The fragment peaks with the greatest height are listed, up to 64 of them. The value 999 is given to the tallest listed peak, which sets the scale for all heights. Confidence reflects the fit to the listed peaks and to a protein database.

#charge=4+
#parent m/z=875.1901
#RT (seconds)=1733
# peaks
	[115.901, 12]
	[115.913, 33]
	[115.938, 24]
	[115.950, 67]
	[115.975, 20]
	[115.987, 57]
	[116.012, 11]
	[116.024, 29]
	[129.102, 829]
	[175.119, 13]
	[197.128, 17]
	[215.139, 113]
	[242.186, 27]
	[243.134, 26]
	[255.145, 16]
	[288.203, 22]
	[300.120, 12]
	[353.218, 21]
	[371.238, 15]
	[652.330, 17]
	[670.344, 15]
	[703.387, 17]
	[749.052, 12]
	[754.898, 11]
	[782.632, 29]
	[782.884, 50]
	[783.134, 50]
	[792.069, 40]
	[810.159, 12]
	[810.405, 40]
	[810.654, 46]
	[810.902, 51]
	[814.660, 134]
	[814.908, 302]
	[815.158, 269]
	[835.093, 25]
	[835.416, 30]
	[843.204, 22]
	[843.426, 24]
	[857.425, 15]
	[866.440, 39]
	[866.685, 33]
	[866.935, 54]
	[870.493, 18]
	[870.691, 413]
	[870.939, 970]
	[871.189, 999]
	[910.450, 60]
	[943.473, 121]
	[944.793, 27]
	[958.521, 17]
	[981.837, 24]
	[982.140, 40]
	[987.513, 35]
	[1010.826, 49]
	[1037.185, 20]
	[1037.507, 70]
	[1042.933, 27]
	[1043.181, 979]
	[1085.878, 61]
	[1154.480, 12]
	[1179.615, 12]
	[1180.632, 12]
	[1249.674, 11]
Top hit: EIKPSDVPEEERDYYLERKYPSFGNLAPR
Certainty: probable, 90%
Modifications: none | Chemical formula: C157H237N41O50 | Monoisotopic mass: 3496.7263 Da | Precursor mass error: +1.4 ppm | Cleavages seen: 13 of 28 | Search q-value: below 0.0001 | Organism: Akkermansia muciniphila | Neutral mass: 3496.731 Da
Fragment matches: 871.189 precursor-NH3++++ 13C, 1043.181 y26+++, 870.939 precursor-NH3++++, 870.691 precursor-H2O++++, 814.908 y27++++ 13C, 815.158 y27++++ 13C2, 814.660 y27++++, 943.473 y23+++, 215.139 a2, 1085.878 y27+++, 910.450 y22+++, 783.134 y26++++ 13C2, 782.884 y26++++ 13C, 1010.826 y25+++, 792.069 y19+++, 987.513 y16++, 782.632 y26++++, 242.186 int IK, 243.134 b2, 835.093 y20+++, 353.218 b3-H2O, 197.128 int VP, 958.521 y9, 703.387 y12++, 652.330 b6-H2O, 255.145 y2-NH3, 670.344 b6, 175.119 y1, 749.052 y18+++, 300.120 int PSD, 1249.674 y11

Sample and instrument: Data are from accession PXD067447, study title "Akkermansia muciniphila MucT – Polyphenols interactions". organism=Akkermansia muciniphila ATCC BAA-835. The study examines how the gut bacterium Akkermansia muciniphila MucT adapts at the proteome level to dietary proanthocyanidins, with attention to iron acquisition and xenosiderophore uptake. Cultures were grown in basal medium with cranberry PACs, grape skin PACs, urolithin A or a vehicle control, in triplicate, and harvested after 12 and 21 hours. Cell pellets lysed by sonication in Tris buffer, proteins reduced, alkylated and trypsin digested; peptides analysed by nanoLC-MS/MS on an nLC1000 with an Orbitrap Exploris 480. Conditions of this sample: strain: MucT (ATCC BAA-835); material: cells; medium: basal medium; treatment: vehicle control; time: 21 h. Enzyme: trypsin. Acquisition details: instrument Orbitrap Exploris 480, fragmentation HCD.